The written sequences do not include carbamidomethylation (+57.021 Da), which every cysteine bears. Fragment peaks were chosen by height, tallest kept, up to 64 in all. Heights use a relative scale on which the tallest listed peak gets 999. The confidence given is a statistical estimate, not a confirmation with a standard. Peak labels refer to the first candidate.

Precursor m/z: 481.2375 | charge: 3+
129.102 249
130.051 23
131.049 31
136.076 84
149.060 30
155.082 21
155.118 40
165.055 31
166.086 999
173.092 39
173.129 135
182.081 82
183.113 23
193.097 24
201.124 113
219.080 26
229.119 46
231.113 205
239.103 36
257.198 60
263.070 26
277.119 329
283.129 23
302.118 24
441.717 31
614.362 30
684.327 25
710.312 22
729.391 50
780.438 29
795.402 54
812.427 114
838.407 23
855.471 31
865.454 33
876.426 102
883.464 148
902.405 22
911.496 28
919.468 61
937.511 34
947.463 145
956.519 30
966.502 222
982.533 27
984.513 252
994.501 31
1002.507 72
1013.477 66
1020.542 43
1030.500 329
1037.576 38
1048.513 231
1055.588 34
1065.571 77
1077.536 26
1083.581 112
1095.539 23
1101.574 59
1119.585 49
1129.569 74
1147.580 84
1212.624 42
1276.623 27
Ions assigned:
ion	m/z
y1	166.086
b2	257.198
b2(2+)	129.102
b5	614.362
b6	729.391
b7	876.426
b8	947.463
b9	1048.513
b10	1147.580
b11	1276.623
y2-18	277.119
b7-64	812.427
b8-64	883.464
b9-64	984.513
b9-18	1030.500
b10-64	1083.581
b10-18	1129.569
b11-64	1212.624
a8	919.468
a10	1119.585
AT-18 internal	155.082
AT internal	173.092
TV-28 internal	173.129
TV-18 internal	183.113
TV internal	201.124
M(ox)A internal	219.080
VE internal	229.119
DM(ox) internal	263.070
Candidate sequences:
* KKKNDDM(ox)ATVEF, 0.99
Chemical formula: C61H100N16O22S | From protein: RNA helicase (eif-4a3, Q9BL61) | Protein positions: 5-16 | Species: Caenorhabditis elegans | Measured neutral mass: 1440.691 Da | Cleavage: one end was not made by the enzyme | Stretches of unproven order: K3-D5

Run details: Organism of origin: Caenorhabditis elegans. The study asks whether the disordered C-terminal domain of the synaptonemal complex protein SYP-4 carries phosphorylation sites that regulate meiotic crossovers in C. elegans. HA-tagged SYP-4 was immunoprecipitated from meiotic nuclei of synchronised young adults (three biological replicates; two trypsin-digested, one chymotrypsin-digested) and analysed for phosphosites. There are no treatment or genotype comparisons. Conditions of this sample: strain: syp-4::ha(ie29); gfp::cosa-1(meIs8); genotype: HA-tagged SYP-4, GFP-tagged COSA-1; material: meiotic nuclei from germline; time: young adult (48 hours after L1); medium: peptone-enriched nematode growth medium with E. coli OP50; treatment: bait: anti-HA antibody (SYP-4::HA); extract: anti-HA immunoprecipitation, in-gel digestion. Proteolysis: chymotrypsin.